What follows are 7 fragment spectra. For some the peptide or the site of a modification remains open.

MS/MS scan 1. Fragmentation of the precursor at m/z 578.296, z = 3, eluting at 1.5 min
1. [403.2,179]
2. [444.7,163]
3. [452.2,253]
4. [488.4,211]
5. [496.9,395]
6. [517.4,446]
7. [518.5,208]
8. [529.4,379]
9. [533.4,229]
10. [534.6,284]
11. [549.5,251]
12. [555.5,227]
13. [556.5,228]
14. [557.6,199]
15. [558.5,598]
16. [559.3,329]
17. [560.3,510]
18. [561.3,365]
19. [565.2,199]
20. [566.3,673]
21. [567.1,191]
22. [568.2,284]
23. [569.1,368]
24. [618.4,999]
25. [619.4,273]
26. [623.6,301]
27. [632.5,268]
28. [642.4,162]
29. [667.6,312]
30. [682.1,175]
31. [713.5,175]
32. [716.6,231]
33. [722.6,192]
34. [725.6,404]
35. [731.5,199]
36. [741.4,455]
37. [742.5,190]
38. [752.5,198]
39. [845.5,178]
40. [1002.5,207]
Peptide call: (ac)-AGLSVDGVFNLTNIDR
Posterior probability: 0.80
Also possible: none
Annotation: 403.2 y3, 444.7 b9(2+), 496.9 y8(2+), 517.4 y4, 518.5 y4 13C, 549.5 b11-H2O(2+), 558.5 b11(2+), 618.4 y5, 619.4 y5 13C, 632.5 y11(2+), 642.4 b7, 682.1 y12(2+), 713.5 y6-H2O or b14-H2O(2+), 716.6 y13-H2O(2+), 722.6 b14(2+), 725.6 y13(2+), 731.5 y6, 741.4 b8, 742.5 b8 13C, 845.5 y7, 1002.5 b10

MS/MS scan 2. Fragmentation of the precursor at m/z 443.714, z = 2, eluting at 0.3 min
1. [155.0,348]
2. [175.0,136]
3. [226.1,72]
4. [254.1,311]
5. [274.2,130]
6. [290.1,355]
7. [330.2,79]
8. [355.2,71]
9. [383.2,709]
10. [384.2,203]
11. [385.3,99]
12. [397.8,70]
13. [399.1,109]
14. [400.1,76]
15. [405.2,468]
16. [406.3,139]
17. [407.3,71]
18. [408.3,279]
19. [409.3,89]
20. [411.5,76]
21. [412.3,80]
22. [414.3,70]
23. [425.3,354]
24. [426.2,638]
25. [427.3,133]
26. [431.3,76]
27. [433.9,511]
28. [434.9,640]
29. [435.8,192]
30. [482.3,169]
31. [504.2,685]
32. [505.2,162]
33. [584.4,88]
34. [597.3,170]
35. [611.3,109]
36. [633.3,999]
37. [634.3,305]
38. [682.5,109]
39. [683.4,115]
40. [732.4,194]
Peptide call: (+26)-AGVEVDDR
Posterior probability: 0.85
Also possible: none
Annotation: 155.0 b2, 175.0 y1, 226.1 a3, 254.1 b3, 290.1 y2, 355.2 a4, 383.2 b4, 384.2 b4 13C, 405.2 y3, 406.3 y3 13C, 434.9 precursor-H2O(2+), 482.3 b5, 504.2 y4, 505.2 y4 13C, 597.3 b6, 633.3 y5, 634.3 y5 13C, 732.4 y6

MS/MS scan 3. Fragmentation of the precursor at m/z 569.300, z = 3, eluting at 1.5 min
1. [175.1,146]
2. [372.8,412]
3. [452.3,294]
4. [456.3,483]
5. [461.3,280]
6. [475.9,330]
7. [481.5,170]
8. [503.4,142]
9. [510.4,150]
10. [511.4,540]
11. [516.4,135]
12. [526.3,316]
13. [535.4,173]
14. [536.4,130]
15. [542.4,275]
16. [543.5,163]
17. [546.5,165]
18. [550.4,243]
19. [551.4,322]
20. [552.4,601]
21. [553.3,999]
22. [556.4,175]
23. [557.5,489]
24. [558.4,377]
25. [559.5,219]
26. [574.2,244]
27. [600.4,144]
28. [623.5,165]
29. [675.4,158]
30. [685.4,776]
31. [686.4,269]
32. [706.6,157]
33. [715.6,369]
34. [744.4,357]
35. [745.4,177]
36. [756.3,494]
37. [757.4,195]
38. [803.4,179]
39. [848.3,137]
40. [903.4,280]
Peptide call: LM(diox)ALITQFADNPALR
Posterior probability: 0.85
Also possible: none
Annotation: 175.1 y1, 452.3 y8(2+), 456.3 y4, 461.3 b4, 475.9 b8(2+), 511.4 b9(2+), 516.4 y9(2+), 552.4 y5-H2O, 553.3 y5-NH3, 574.2 b5, 623.5 y11(2+), 675.4 b6, 685.4 y6, 686.4 y6 13C, 715.6 y13(2+), 756.3 y7, 757.4 y7 13C, 803.4 b7, 903.4 y8

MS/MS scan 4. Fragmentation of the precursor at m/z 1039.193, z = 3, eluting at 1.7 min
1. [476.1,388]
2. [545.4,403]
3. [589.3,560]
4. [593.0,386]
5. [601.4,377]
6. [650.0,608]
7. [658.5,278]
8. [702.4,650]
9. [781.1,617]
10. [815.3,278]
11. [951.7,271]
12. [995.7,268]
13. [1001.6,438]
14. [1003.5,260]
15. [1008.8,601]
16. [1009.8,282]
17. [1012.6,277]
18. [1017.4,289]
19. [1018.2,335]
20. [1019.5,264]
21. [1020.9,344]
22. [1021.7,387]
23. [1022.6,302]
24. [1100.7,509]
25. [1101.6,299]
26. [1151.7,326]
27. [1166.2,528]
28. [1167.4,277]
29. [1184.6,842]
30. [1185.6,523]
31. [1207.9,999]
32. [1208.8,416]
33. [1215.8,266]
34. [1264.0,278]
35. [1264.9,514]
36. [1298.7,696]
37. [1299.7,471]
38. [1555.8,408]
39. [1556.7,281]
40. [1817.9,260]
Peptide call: (+26)-NGDYLILDAVNNQVYVNPTNDVIEQLR
Posterior probability: 0.40
Also possible: none
Annotation: 476.1 b4, 545.4 y4, 589.3 b5, 593.0 y10(2+), 650.0 y11(2+), 658.5 y5, 702.4 b6, 781.1 y13(2+), 815.3 b7, 951.7 y16(2+), 1001.6 b9, 1008.8 y17(2+), 1100.7 b10, 1101.6 b10 13C, 1184.6 y10, 1185.6 y10 13C, 1207.9 y21(2+), 1264.0 y22(2+), 1298.7 y11, 1299.7 y11 13C, 1555.8 b14, 1556.7 b14 13C, 1817.9 b16

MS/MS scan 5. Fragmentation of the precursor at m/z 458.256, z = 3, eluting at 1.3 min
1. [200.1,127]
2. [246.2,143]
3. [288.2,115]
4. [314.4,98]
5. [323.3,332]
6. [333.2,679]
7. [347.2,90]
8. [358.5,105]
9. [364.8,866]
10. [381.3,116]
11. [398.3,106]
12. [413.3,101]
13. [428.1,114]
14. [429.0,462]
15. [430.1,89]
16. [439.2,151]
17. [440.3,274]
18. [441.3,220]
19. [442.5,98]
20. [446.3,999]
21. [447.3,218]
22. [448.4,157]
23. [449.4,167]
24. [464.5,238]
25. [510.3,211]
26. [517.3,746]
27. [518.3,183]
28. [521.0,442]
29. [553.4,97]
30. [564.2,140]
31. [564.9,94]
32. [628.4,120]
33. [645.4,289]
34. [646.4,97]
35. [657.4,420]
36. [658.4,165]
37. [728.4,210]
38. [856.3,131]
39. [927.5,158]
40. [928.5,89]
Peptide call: (+26)-AGIIEFAQALSAR
Posterior probability: 0.80
Also possible: none
Annotation: 246.2 y2, 323.3 y6(2+), 333.2 y3, 364.8 b7(2+), 381.3 b4, 429.0 b8(2+), 446.3 y4, 447.3 y4 13C, 464.5 b9(2+), 510.3 b5, 517.3 y5, 518.3 y5 13C, 521.0 b10(2+), 553.4 y10(2+), 564.2 b11(2+), 645.4 y6, 646.4 y6 13C, 657.4 b6, 658.4 b6 13C, 728.4 b7, 856.3 b8, 927.5 b9, 928.5 b9 13C

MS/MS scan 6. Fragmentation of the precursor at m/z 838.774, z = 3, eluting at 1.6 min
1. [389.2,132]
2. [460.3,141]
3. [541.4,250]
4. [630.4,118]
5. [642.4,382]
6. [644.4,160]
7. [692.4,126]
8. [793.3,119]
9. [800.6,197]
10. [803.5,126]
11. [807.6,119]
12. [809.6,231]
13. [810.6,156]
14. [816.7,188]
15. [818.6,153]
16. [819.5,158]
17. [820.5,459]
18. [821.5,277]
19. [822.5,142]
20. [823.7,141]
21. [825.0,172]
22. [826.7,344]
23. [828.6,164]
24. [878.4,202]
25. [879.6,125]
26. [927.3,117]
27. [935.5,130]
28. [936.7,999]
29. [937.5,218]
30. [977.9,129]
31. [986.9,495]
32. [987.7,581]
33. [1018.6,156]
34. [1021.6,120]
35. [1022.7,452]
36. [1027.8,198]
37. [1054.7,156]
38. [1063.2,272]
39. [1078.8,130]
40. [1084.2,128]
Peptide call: DIQLATPPQIGEAATEYAALAELK isolated at M+1
Posterior probability: 0.80
Also possible: DIQLATPPQVGEATTEFAALAELK isolated at M+1 [0.10]
More than one sequence is compatible with the scan.
Annotation, taking the likeliest candidate: 389.2 y3, 460.3 y4, 541.4 b5, 642.4 b6, 644.4 y6, 809.6 b16-H2O(2+), 818.6 b16(2+), 819.5 b8-NH3, 878.4 y8, 879.6 y8 13C, 935.5 b18(2+), 936.7 y18(2+), 986.9 y19(2+), 1018.6 b20-H2O(2+), 1022.7 y20(2+), 1027.8 b20(2+), 1063.2 b21(2+)

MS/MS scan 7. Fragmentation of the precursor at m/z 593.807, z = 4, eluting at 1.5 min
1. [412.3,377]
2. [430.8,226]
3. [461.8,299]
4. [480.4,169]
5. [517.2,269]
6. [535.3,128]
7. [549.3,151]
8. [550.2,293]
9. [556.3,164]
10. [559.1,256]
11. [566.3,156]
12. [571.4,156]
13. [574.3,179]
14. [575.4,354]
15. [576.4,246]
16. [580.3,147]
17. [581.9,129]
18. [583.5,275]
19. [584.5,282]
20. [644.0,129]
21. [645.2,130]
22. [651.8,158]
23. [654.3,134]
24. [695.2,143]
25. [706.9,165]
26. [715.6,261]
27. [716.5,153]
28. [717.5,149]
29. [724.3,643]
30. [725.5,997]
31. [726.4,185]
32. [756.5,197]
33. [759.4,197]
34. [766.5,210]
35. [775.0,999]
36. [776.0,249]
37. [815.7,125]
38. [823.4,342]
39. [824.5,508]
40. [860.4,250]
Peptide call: NIVNDPAVVFDDIVTNEQIQK isolated at M+1
Posterior probability: 0.90
Also possible: none
Annotation: 412.3 b8(2+), 535.3 b10(2+), 556.3 b5, 645.2 y5, 651.8 y11(2+), 706.9 b13(2+), 724.3 b7, 725.5 y12(2+), 756.5 b14(2+), 759.4 y6, 775.0 y13(2+), 823.4 b8, 824.5 y14(2+), 860.4 y7

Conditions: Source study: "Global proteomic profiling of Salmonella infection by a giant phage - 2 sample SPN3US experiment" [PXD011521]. The digesting enzyme was trypsin. Which instrument? LTQ Orbitrap Velos. Fragment m/z values are accurate only to about 0.5.